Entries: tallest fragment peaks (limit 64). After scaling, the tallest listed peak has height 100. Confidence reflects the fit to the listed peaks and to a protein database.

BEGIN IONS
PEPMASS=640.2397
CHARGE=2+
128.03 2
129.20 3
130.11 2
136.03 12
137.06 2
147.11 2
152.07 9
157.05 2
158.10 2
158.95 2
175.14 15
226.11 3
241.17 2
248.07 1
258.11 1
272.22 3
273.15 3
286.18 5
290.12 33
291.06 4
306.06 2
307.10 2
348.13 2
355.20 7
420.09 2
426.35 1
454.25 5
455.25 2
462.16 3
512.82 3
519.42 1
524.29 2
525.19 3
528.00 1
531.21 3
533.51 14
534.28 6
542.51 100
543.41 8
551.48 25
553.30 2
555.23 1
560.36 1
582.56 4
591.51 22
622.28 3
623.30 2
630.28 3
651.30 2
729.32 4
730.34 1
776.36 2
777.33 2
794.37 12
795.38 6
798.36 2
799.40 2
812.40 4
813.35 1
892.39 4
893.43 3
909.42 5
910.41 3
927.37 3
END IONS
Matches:
1. RES[+79.9663]VVS[+79.9663]GDDR	near certain
Molecular formula: C43H76N16O25P2; Calculated mass: 1278.4643 Da; Matched intensity: 33%; Source protein: Microtubule-associated protein 1B (Map1b, P14873); Position in protein: 987-996; Order not shown by the fragments: R1-E2, S3-V5, G7-D8
Matched peaks:
y2	290.12
p-H3PO4(2+)	591.51
y1	175.14
b3-H3PO4	355.20
b2	286.18
b4-H3PO4	454.25
y7-H3PO4	729.32
b8-H3PO4	892.39
y5-H3PO4	531.21
y2-H2O	272.22
a1	129.20
y4	462.16
y6-H3PO4	630.28
b8-H3PO4 M+1	893.43
y1-NH3	158.10
b7-H3PO4	777.33
b5	651.30
y1-H2O	157.05
a4	524.29
b4-H3PO4 M+1	455.25
b5-H3PO4	553.30
y7-H3PO4 M+1	730.34

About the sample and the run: This one is from Mus musculus. Measured on Orbitrap Fusion Lumos. Fragment tolerance: 0.5 m/z.